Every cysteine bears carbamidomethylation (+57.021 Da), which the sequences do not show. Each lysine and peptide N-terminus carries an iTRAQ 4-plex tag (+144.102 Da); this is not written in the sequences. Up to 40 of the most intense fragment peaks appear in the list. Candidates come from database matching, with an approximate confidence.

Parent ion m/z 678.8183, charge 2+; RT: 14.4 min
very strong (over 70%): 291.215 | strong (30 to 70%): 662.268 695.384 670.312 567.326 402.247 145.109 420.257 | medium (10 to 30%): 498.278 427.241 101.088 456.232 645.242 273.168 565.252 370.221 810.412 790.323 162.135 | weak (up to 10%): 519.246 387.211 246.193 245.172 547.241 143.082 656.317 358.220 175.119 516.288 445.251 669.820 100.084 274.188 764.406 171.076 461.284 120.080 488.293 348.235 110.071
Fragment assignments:
* 291.215 = y1
* 662.268 = b4
* 695.384 = y4
* 670.312 = prec-NH3^2
* 567.326 = y3
* 402.247 = y2-H2O
* 145.109 = intact tag
* 420.257 = y2
* 645.242 = b4-NH3
* 273.168 = b1
* 810.412 = y5
* 790.323 = b5
* 519.246 = a3
* 387.211 = b2
* 245.172 = a1
* 547.241 = b3
* 669.820 = prec-H2O^2
* 274.188 = y1-NH3
* 120.080 = imm F
Match: QNCDQFEK
Probability: 0.90
Calculated monoisotopic mass: 1355.6383 Da | Bond coverage: 7 of 7 | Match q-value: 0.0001 | Protein match: Albumin (ALB, P02769) | Protein positions: 413-420

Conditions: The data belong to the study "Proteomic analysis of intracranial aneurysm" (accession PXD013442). Species of origin: Homo sapiens. Recorded for this sample: material: brain vessel tissue; groups in itraq mix: control and three intracranial aneurysm subgroups (pooled). The protease used was trypsin. Acquired on LTQ Orbitrap with HCD.